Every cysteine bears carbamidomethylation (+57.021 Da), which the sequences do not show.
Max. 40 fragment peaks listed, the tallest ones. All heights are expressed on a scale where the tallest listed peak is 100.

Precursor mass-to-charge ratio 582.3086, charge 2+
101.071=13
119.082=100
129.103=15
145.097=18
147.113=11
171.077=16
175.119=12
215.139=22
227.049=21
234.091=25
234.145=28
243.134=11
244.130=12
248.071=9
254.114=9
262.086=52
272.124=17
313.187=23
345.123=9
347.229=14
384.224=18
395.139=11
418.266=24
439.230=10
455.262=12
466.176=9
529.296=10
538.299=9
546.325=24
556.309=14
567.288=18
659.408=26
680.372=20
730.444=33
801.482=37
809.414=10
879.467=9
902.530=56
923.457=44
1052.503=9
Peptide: TCTAAIQAISK
ID confidence: 99%
PTMs: only the fixed ones | Calculated monoisotopic mass: 1162.6016 Da | Share of listed intensity explained: 51% | Bond coverage: 9 of 10 | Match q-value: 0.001
Matched peaks:
- imm. Q, 101.071
- y1-H2O, 129.103
- y1, 147.113
- a2, 234.091
- y2, 234.145
- int TAA, 244.130
- b2, 262.086
- int AIQ, 313.187
- b3-H2O, 345.123
- y3, 347.229
- int AAIQ, 384.224
- y4, 418.266
- y5-NH3, 529.296
- y5, 546.325
- y6, 659.408
- y7, 730.444
- y8, 801.482
- y9, 902.530

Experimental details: Digestion enzyme: trypsin. Data were collected on Q Exactive HF.